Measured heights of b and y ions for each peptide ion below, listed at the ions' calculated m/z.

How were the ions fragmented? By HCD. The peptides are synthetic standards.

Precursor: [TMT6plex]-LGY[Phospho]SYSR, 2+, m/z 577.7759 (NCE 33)
	[175.12]=100.0 (y1)
	[262.15]=58.0 (y2)
	[343.25]=53.0 (b1)
	[400.28]=11.0 (b2)
	[425.21]=7.0 (y3)
	[512.25]=6.0 (y4)
	[643.31]=17.0 (b3)
	[730.34]=28.0 (b4)
	[755.28]=3.0 (y5)
	[812.30]=37.0 (y6)
	[893.40]=35.0 (b5)
	[980.43]=22.0 (b6)

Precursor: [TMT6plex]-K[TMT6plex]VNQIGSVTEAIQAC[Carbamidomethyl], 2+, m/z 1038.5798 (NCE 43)
	[179.05]=44.0 (y1)
	[250.09]=10.0 (y2)
	[378.14]=1.0 (y3)
	[587.43]=37.0 (b1)
	[593.37]=100.0 (b7(2+))
	[642.91]=30.0 (b8(2+))
	[686.50]=12.0 (b2)
	[693.43]=26.0 (b9(2+))
	[757.95]=17.0 (b10(2+))
	[793.47]=4.0 (b11(2+))
	[800.54]=19.0 (b3)
	[928.60]=28.0 (b4)
	[1041.68]=9.0 (b5)
	[1098.70]=9.0 (b6)
	[1185.74]=11.0 (b7)
	[1284.80]=3.0 (b8)
	[1385.85]=2.0 (b9)
	[1514.89]=2.0 (b10)

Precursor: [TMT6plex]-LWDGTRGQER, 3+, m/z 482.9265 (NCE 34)
	[175.12]=12.0 (y1)
	[343.25]=5.0 (b1)
	[402.21]=100.0 (y7(2+))
	[479.77]=1.0 (b6(2+))
	[489.24]=5.0 (y4)
	[529.33]=2.0 (b2)
	[552.76]=2.0 (y9(2+))
	[572.31]=1.0 (b8(2+))
	[636.83]=4.0 (b9(2+))
	[644.36]=13.0 (b3)
	[645.34]=6.0 (y5)
	[701.38]=1.0 (b4)

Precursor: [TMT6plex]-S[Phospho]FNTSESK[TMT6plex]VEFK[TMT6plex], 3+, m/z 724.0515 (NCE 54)
	[376.28]=100.0 (y1)
	[397.17]=12.0 (b1)
	[523.34]=37.0 (y2)
	[652.39]=14.0 (y3)
	[751.46]=12.0 (y4)

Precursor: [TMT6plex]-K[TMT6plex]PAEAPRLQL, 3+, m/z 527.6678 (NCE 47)
	[132.10]=10.0 (y1)
	[260.16]=9.0 (y2)
	[294.22]=35.0 (b1(2+))
	[342.74]=4.0 (b2(2+))
	[373.24]=3.0 (y3)
	[378.26]=20.0 (b3(2+))
	[442.78]=100.0 (b4(2+))
	[478.30]=59.0 (b5(2+))
	[526.83]=11.0 (b6(2+))
	[529.35]=3.0 (y4)
	[587.43]=21.0 (b1)
	[626.40]=19.0 (y5)
	[697.44]=26.0 (y6)
	[755.52]=1.0 (b3)
	[826.48]=7.0 (y7)
	[884.56]=5.0 (b4)
	[897.52]=10.0 (y8)
	[955.60]=4.0 (b5)
	[994.57]=41.0 (y9)
	[1052.65]=1.0 (b6)

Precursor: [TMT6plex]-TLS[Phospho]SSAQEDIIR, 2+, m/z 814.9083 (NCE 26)
	[175.12]=76.0 (y1)
	[288.20]=14.0 (y2)
	[331.22]=54.0 (b1)
	[401.29]=100.0 (y3)
	[444.30]=34.0 (b2)
	[516.31]=39.0 (y4)
	[645.36]=7.0 (y5)
	[773.42]=15.0 (y6)
	[844.45]=16.0 (y7)
	[931.48]=13.0 (y8)
	[1018.52]=45.0 (y9)
	[1228.53]=16.0 (b9)
	[1341.61]=8.0 (b10)

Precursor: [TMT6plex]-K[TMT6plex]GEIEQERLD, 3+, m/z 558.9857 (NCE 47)
	[134.04]=4.0 (y1)
	[247.13]=9.0 (y2)
	[294.22]=6.0 (b1(2+))
	[322.73]=9.0 (b2(2+))
	[387.25]=100.0 (b3(2+))
	[403.23]=22.0 (y3)
	[443.79]=26.0 (b4(2+))
	[508.31]=44.0 (b5(2+))
	[532.27]=5.0 (y4)
	[572.34]=17.0 (b6(2+))
	[636.86]=11.0 (b7(2+))
	[660.33]=11.0 (y5)
	[773.49]=5.0 (b3)
	[789.37]=5.0 (y6)
	[886.58]=1.0 (b4)
	[902.46]=7.0 (y7)
	[1015.62]=3.0 (b5)
	[1031.50]=1.0 (y8)
	[1088.52]=8.0 (y9)

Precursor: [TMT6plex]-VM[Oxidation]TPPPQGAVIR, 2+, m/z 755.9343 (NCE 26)
	[175.12]=26.3 (y1)
	[329.24]=47.4 (b1)
	[476.27]=15.8 (b2)
	[577.32]=47.4 (b3)
	[837.49]=10.5 (y8)
	[934.55]=100.0 (y9)
	[1035.59]=21.1 (y10)
	[1124.60]=5.3 (b9)
	[1182.63]=26.3 (y11)
	[1223.67]=5.3 (b10)
	[1336.75]=10.5 (b11)

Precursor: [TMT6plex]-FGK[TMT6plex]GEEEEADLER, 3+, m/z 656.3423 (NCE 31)
	[175.12]=66.0 (y1)
	[304.16]=3.0 (y2)
	[377.24]=10.0 (b1)
	[396.26]=7.0 (b3(2+))
	[417.25]=84.0 (y3)
	[424.77]=4.0 (b4(2+))
	[434.26]=2.0 (b2)
	[489.29]=18.0 (b5(2+))
	[532.27]=3.0 (y4)
	[553.82]=18.0 (b6(2+))
	[603.31]=13.0 (y5)
	[618.34]=20.0 (b7(2+))
	[682.86]=26.0 (b8(2+))
	[718.38]=11.0 (b9(2+))
	[732.35]=7.0 (y6)
	[767.38]=5.0 (y11(2+))
	[775.89]=100.0 (b10(2+))
	[795.89]=11.0 (y12(2+))
	[832.43]=12.0 (b11(2+))
	[861.39]=6.0 (y7)
	[896.95]=21.0 (b12(2+))
	[990.44]=4.0 (y8)
	[1176.50]=3.0 (y10)

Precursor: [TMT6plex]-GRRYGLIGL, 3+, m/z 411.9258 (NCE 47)
	[132.10]=100.0 (y1)
	[189.12]=30.3 (y2)
	[222.15]=10.6 (b2(2+))
	[287.19]=9.1 (b1)
	[300.20]=13.6 (b3(2+))
	[381.73]=28.8 (b4(2+))
	[396.24]=15.1 (y7(2+))
	[410.24]=45.5 (b5(2+))
	[443.29]=16.7 (b2)
	[466.79]=7.6 (b6(2+))
	[819.48]=4.5 (b5)

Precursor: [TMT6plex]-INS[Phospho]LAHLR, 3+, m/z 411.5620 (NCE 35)
	[175.12]=36.0 (y1)
	[213.13]=62.0 (y3(2+))
	[248.65]=17.0 (y4(2+))
	[288.20]=45.0 (y2)
	[305.20]=3.0 (y5(2+))
	[343.25]=37.0 (b1)
	[425.26]=79.0 (y3)
	[457.30]=51.0 (b2)
	[496.30]=100.0 (y4)
	[609.38]=3.0 (y5)